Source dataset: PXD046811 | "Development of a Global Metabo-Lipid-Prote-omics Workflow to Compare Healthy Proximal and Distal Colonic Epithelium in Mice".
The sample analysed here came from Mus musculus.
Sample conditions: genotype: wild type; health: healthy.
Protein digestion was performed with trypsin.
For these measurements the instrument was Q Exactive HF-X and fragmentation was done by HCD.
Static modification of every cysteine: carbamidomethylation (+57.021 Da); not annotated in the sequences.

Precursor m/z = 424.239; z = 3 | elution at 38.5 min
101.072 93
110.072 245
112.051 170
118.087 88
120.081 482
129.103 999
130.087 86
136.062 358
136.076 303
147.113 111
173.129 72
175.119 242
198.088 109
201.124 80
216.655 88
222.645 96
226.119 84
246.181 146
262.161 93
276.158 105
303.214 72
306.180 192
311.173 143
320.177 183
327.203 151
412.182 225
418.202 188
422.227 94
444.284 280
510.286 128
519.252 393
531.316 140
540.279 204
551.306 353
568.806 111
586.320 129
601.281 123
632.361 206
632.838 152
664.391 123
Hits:
1) QSVD[-18.0106]KVTSPTKV: 50%
2) QS[-18.0106]VDKVTSPTKV: 30%
Measured neutral mass: 1269.695 Da
Interpreted peaks, taking the likeliest candidate:
- y1, 118.087
- y2, 246.181
- y4, 444.284
- y4(2+), 222.645
- y5, 531.316
- y6, 632.361
- b4, 412.182
- b5, 540.279
- b6(2+), 320.177
- b2-H2O, 198.088
- b6-H2O(2+), 311.173
- b11-NH3(2+), 568.806
- a1, 101.072
- internal PTK, 327.203